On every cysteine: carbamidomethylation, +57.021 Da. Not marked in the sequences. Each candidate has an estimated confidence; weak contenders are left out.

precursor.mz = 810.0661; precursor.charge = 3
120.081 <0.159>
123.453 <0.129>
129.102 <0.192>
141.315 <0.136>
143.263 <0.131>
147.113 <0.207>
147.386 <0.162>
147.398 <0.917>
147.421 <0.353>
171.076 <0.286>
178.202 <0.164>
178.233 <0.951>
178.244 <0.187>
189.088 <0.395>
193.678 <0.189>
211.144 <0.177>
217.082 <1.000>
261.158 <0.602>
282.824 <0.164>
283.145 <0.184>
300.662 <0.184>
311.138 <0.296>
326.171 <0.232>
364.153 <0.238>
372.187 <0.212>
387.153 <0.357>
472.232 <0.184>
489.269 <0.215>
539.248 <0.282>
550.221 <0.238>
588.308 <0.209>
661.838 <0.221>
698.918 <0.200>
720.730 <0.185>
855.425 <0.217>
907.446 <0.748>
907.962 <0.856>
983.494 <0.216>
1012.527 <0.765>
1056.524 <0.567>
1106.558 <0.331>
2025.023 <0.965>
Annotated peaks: {"129.10": "y1-H2O", "147.11": "y1", "189.09": "a2", "217.08": "b2", "261.16": "y2", "372.19": "y3-H2O", "387.15": "b4-H2O", "472.23": "y4-NH3", "489.27": "y4", "907.45": "y15++", "1012.53": "y17++", "1106.56": "y19++"}
Peptide: SETSPIEETREPQIENVVENK (90%)
Modifications: none
Molecular formula: C101H166N28O41
Calculated mass: 2427.1765 Da
Error: -0.0 ppm
Share of listed intensity explained: 36%
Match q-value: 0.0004
Organism: Trichoplusia ni
Precursor neutral mass: 2427.176 Da
Order taken from the database: S1-E2, T3-S4, P5-I6, E7-V17, V18-E19

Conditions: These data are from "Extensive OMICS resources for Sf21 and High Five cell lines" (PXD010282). The study covers Spodoptera frugiperda and Trichoplusia ni. Sample details: strain: High Five; material: cells; extract: tryptic peptides, high pH reversed-phase prefractionated; method: MaxQuant Andromeda peak list, HCD FTMS. Digestion enzyme: trypsin. Charge deconvolution was applied to those fragments whose charge was readable.